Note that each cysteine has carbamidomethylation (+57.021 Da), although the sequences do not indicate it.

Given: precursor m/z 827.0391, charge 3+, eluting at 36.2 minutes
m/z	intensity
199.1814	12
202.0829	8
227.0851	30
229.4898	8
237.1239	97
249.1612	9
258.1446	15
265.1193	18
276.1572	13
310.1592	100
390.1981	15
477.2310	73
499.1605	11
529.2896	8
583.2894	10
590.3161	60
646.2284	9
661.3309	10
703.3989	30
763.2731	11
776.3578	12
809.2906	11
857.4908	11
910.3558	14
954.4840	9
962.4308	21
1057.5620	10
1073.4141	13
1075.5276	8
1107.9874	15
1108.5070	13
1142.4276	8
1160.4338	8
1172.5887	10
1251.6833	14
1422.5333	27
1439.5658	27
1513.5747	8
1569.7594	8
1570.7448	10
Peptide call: TYMDDHFYSFDK(+226.08)IISNEK, probable, 90%
PTMs: biotinylation on K12 | Chemical formula: C112H159N25O35S2 | Mass error: +3.3 ppm | Matched intensity: 60% | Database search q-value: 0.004 | Observed mass: 2478.095 Da | Order taken from the database: T1-Y2, M3-H6, E17-K18
Interpreted peaks:
- int SN, 202.0829
- a2, 237.1239
- y2-H2O, 258.1446
- b2, 265.1193
- y2, 276.1572
- y3, 390.1981
- y4, 477.2310
- int MDDH, 499.1605
- y7++, 529.2896
- int DK(+226.08)I, 583.2894
- y5, 590.3161
- y6, 703.3989
- b6, 763.2731
- b7, 910.3558
- y7, 1057.5620
- b8, 1073.4141
- y16++, 1107.9874
- b9-H2O, 1142.4276
- b9, 1160.4338
- y8, 1172.5887
- b11, 1422.5333
- y11, 1569.7594

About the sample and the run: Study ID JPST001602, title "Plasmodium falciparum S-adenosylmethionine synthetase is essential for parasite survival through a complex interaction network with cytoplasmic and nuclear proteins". The sample: organism: Plasmodium falciparum; strain: NF54; extract: streptavidin pull-down of biotinylated proteins; method: nanoLC-MS/MS Orbitrap Exploris 480 DDA positive mode. Digest: trypsin. Which fragmentation method? HCD.